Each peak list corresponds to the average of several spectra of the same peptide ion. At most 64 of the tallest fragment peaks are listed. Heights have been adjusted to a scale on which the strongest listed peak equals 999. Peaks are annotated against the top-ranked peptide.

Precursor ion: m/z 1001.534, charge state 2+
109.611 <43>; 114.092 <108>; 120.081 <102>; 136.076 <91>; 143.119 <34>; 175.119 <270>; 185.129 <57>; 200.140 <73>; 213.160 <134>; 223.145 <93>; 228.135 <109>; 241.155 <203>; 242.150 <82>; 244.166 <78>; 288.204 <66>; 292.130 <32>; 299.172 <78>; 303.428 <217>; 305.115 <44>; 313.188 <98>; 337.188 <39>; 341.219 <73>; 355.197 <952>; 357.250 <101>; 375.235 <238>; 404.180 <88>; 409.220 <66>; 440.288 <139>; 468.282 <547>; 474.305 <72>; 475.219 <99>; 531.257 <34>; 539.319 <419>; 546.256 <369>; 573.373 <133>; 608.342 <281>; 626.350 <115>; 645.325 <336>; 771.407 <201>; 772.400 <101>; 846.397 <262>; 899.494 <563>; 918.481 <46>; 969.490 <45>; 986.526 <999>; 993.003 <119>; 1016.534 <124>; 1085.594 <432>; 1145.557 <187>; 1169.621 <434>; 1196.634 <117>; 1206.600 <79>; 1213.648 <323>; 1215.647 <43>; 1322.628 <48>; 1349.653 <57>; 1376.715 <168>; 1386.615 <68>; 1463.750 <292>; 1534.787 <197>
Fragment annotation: y9 at 986.53 | b3 at 355.20 | y8 at 899.49 | b4 at 468.28 | y10 at 1085.59 | b5 at 539.32 | y11 at 1213.65 | y13 at 1463.75 | b6-H2O at 608.34 | y1 at 175.12 | y3 at 375.24 | b2 at 241.16 | b7-H2O at 771.41 | y14 at 1534.79 | y12 at 1376.72 | a4 at 440.29 | a2 at 213.16 | y5 at 573.37 | b9 at 1016.53 | y11-NH3 at 1196.63 | b6 at 626.35 | int NI at 228.14 | a1 at 114.09 | b7-H2O isotope at 772.40 | b2-H2O at 223.15 | imm Y at 136.08 | int NIA at 299.17 | int NI-CO at 200.14 | y4 at 474.31 | y2 at 288.20 | int IA at 185.13 | b3-H2O at 337.19 | int YQ at 292.13
Putative IDs:
1. [+42.0106]-VVNIASYQVSPNDVVSIR (0.99)
Modifications: acetylation on the N-terminus
Molecular formula: C88H144N24O29
Theoretical neutral mass: 2001.0531 Da
Bond coverage: 14 of 17
From protein: Small ribosomal subunit protein uS4 (rpsD, P0A7V8)
Position in protein: 129-146
Taxon: Escherichia coli
Order not shown by the fragments: V1-V2, P11-D13

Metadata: Sample species: Escherichia coli. Spectra were acquired by HCD fragmentation.